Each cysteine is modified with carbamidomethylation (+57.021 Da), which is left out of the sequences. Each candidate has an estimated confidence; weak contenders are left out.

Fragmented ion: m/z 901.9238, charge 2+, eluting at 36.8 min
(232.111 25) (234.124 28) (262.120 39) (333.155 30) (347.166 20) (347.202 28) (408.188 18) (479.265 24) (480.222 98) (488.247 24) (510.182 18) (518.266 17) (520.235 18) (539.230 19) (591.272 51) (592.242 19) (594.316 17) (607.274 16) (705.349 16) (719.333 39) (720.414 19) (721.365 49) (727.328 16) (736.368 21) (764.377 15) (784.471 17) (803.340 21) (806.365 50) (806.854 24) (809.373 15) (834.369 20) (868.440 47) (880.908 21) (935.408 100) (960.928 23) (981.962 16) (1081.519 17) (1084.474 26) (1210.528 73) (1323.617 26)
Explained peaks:
347.20 y3
591.27 y5
719.33 y6
806.37 y7
935.41 y8
1210.53 y10
1323.62 y11
262.12 b2
333.16 b3
480.22 b4
721.37 b6
868.44 b7
727.33 y12-NH3++
234.12 a2
479.27 int(FAFI)
Shortlist:
1) NFAFIQFESQEDATR (99%)
Modifications: none
Elemental formula: C80H115N21O27
Theoretical neutral mass: 1801.8271 Da
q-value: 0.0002
Residues whose order the peaks leave open: N1-F2, E11-D12, A13-R15

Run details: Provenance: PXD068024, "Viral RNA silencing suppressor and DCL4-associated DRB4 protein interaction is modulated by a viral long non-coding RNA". Sample species: Nicotiana benthamiana. Experimental condition: material: leaf; treatment: TurboID-EYFP-p14 (bait); extract: streptavidin enrichment of biotinylated proteins; dose: 200 µM biotin; time: 40 h post-infiltration plus 6 h biotin; method: timsTOF Pro 2, DDA. The sample was digested using trypsin.